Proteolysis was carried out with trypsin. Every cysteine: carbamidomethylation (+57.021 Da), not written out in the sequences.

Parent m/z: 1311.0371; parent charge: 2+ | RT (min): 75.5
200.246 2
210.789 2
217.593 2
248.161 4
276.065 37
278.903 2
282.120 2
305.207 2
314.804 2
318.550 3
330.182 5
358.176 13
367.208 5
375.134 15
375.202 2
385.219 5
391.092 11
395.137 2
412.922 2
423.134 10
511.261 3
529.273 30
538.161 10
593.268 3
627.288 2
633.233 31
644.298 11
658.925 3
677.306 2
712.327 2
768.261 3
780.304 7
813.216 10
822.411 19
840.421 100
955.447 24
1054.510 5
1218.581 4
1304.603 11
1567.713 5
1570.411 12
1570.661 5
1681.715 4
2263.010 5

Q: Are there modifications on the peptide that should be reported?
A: Yes. Reportable: cyclisation to pyroglutamate on the N-terminus.

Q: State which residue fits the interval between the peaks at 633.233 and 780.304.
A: The interval measures 147.071 and matches phenylalanine (F), residue mass 147.068.

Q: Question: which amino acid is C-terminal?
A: Lysine (K).

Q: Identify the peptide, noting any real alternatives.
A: [Gln->pyro-Glu]-QFVCDFCDDFSYVDPVDGSHTK (confident, 99%)

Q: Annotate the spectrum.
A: {"248.16": "y2", "385.22": "y3", "529.27": "y5", "644.30": "y6", "840.42": "y8", "955.45": "y9", "1054.51": "y10", "1304.60": "y12", "358.18": "b3", "633.23": "b5", "780.30": "b6", "367.21": "y3-18", "511.26": "y5-18", "822.41": "y8-18", "330.18": "a3", "276.07": "int. CD", "282.12": "int. GSH", "375.13": "int. VCD", "391.09": "int. CDD", "423.13": "int. CDF", "538.16": "int. DFCD", "593.27": "int. PVDGSH"}

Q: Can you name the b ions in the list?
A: b3, b5 and b6.